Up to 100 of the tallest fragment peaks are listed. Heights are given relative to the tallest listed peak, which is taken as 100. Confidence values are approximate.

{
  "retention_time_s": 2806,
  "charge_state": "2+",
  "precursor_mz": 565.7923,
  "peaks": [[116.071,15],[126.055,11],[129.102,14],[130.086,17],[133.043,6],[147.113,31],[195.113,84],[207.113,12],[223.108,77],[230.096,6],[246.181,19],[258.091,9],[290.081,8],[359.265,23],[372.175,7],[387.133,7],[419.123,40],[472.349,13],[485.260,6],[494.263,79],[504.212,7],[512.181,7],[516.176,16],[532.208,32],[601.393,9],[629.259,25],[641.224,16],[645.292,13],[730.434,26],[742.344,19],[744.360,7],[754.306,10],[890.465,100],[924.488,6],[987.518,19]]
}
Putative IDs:
1) [+42.0106]-TPC[+57.0215]EEILVK (prob. 99%)
Modifications: acetylation on the N-terminus and carbamidomethylation on C3
Precursor error: +1.0 ppm
Intensity explained: 82%
Bonds covered: 8 of 8
Precursor neutral mass: 1129.570 Da
Order taken from the database: none
Fragment matches: {"y1": 147.113, "y2": 246.181, "y3": 359.265, "y4": 472.349, "y5": 601.393, "y6": 730.434, "y7": 890.465, "y8": 987.518, "y8²⁺": 494.263, "y1-H2O": 129.102, "y1-NH3": 130.086, "y8-H2O²⁺": 485.260, "b2-H2O": 223.108, "b4-H2O": 512.181, "b5-H2O": 641.224, "b6-H2O": 754.306, "a1": 116.071, "int(PC[+57.0215]-CO)": 230.096, "int(PC[+57.0215])": 258.091, "int(C[+57.0215]E)": 290.081, "int(EEI)": 372.175, "int(PC[+57.0215]E)": 387.133, "int(C[+57.0215]EE)": 419.123, "int(PC[+57.0215]EE)": 516.176, "int(C[+57.0215]EEI)": 532.208, "int(PC[+57.0215]EEI)": 629.259, "int(PC[+57.0215]EEIL)": 742.344, "Imm-C(cam)": 133.043}

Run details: Organism(s): Homo sapiens. Experimental condition: clinical group: histologically normal; time: adult; material: rectum; extract: SDS-PAGE gel protein fractionation; method: gel fractionation, LTQ Orbitrap Elite; fraction: 05. Proteins were digested with trypsin. Fragmentation method: HCD.